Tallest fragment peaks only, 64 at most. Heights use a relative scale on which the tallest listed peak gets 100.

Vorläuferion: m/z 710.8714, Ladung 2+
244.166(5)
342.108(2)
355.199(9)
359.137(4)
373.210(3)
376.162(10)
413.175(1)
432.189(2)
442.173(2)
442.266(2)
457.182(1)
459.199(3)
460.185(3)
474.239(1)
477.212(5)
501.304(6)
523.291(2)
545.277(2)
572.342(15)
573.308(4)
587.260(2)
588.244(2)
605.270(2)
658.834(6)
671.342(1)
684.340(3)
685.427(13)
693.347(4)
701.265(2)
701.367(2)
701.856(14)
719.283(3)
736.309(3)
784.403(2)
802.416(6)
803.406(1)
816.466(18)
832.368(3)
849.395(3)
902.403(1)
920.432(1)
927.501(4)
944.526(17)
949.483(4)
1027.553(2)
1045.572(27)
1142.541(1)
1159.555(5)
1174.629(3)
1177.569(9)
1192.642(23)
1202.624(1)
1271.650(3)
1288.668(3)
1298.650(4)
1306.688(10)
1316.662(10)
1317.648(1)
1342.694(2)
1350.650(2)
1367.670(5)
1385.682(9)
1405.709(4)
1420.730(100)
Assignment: NNFTQMIAKEPK 0.99
Modified residues: none
Calculated monoisotopic mass: 1419.7180 Da
Intensity explained: 78%
Bonds covered: 10 of 11
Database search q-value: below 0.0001
Precursor neutral mass: 1419.728 Da
Order taken from the database: P11-K12
Assigned peaks:
y2 244.166
y3-H2O 355.199
b3-NH3 359.137
y3 373.210
b3 376.162
internal-IAKE 442.266
b4-H2O 459.199
b4-NH3 460.185
internal-TQMI 474.239
b4 477.212
y4 501.304
y9^2+ 523.291
y5 572.342
b5-H2O 587.260
b5-NH3 588.244
b5 605.270
y6 685.427
p-H2O^2+ 701.856
b6-NH3 719.283
b6 736.309
y7 816.466
b7-NH3 832.368
b7 849.395
b8 920.432
y8-NH3 927.501
y8 944.526
y9 1045.572
b10-H2O 1159.555
y10-H2O 1174.629
b10 1177.569
y10 1192.642
y11-H2O 1288.668
y11 1306.688
p 1420.730

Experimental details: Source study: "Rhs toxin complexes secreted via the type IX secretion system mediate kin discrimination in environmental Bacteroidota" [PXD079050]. Material from Chryseobacterium nematophagum was analysed. Sample details: material: culture supernatant (secreted proteins); time: overnight culture; extract: TCA precipitation. The proteins were cleaved with trypsin. Mass spectrometer: timsTOF HT.